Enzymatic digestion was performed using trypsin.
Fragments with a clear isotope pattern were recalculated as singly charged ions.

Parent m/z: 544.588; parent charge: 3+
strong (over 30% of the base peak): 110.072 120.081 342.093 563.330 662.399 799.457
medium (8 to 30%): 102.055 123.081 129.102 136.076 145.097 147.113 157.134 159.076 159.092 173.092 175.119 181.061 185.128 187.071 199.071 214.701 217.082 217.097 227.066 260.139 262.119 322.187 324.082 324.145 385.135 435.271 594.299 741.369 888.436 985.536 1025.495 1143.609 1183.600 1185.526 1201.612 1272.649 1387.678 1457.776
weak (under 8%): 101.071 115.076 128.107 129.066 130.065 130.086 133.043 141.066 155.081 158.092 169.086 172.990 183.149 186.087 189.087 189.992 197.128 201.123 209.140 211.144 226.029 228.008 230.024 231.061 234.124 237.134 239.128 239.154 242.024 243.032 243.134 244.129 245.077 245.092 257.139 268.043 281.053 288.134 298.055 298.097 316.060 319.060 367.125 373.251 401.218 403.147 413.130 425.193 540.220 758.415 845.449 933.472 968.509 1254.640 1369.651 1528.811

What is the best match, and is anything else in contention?
EDDADTWHVQIFR
Est. probability: 0.99

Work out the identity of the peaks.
[(175.119, "y_1"), (322.187, "y_2"), (435.271, "y_3"), (563.330, "y_4"), (662.399, "y_5"), (799.457, "y_6"), (985.536, "y_7"), (1201.612, "y_9"), (1272.649, "y_10"), (1387.678, "y_11"), (245.077, "b_2"), (158.092, "y_1-NH3"), (968.509, "y_7-NH3"), (1183.600, "y_9-H2O"), (1254.640, "y_10-H2O"), (227.066, "b_2-H2O"), (342.093, "b_3-H2O"), (413.130, "b_4-H2O"), (102.055, "a_1"), (217.082, "a_2"), (159.076, "int DA-CO"), (187.071, "int DA"), (209.140, "int HV-CO"), (231.061, "int DD"), (237.134, "int HV"), (260.139, "int TW-CO"), (288.134, "int TW"), (324.145, "int WH"), (403.147, "int DADT"), (425.193, "int TWH"), (540.220, "int DTWH"), (101.071, "imm Q"), (110.072, "imm H"), (120.081, "imm F"), (159.092, "imm W")]